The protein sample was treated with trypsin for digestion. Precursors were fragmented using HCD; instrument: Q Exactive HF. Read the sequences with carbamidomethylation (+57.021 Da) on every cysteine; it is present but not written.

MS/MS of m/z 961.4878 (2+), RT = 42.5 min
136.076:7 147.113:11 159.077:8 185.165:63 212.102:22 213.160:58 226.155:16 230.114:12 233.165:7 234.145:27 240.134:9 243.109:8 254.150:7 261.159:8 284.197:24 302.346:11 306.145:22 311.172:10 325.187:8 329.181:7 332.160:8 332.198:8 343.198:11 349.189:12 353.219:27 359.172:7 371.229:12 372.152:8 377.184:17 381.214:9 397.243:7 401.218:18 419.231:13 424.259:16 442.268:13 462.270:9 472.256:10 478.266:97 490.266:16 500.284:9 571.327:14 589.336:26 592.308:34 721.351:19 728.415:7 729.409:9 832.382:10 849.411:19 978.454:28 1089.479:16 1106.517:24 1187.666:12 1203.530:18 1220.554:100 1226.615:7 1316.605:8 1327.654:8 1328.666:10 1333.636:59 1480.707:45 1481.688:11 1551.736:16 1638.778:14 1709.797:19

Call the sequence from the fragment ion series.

A neutral mass of 1920.961 Da follows from the precursor at m/z 961.4878 with charge 2+.

From the C-terminus, the y series, with water plus one proton (19.018) as its origin:
y1 147.113: +128.095 = K
y2 234.145: +87.032 = S
y3 381.214: +147.069 = F
y4 478.266: +97.052 = P
y5 592.308: +114.042 = N
y6 721.351: +129.043 = E
y7 849.411: +128.060 = Q
y8 978.454: +129.043 = E
y9 1106.517: +128.063 = Q
y10 1220.554: +114.037 = N
y11 1333.636: +113.082 = L/I
y12 1480.707: +147.071 = F
y13 1551.736: +71.029 = A
y14 1638.778: +87.042 = S
Mass difference, last y ion to MH+: 283.19 = a gap (residues unknown)

Series: b; read from: N-terminus; start: a proton (1.007):
b2 213.160: +212.153 = maybe L/I + V; order not shown
b3 284.197: +71.037 = A
b4 371.229: +87.032 = S
b5 442.268: +71.039 = A
b6 589.336: +147.068 = F

Reading, N- to C-terminus: {212.153}ASAFLNQEQENPFSK (unresolved stretches are given as masses). L = Leu or Ile.

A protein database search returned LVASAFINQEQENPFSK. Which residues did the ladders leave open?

212.153: LV, 212.152 by calculation
Its calculated mass is 1920.958 Da, and the precursor gives 1920.961.

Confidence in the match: secure
Peaks accounted for: y10 1220.554, y4 478.266, a2 185.165, y11 1333.636, b2 213.160, y12 1480.707, y5 592.308, y8 978.454, y2 234.145, b4-H2O 353.219, b6 589.336, y9 1106.517, b3 284.197, internal NP 212.102, internal SAF 306.145, y6 721.351, y7 849.411, y10-NH3 1203.530, internal ASAF 377.184, y13 1551.736, b5-H2O 424.259, y9-NH3 1089.479, y14 1638.778, b6-H2O 571.327, internal SAFI 419.231, b5 442.268, internal ASA 230.114, b4 371.229, y1 147.113, y7-NH3 832.382, y3 381.214, internal PFS 332.160, y11-NH3 1316.605, internal FI 261.159, internal AFI 332.198, internal AS 159.077, internal NQ 243.109, internal NQE 372.152, internal VASA 329.181, internal FI-CO 233.165, internal NPF 359.172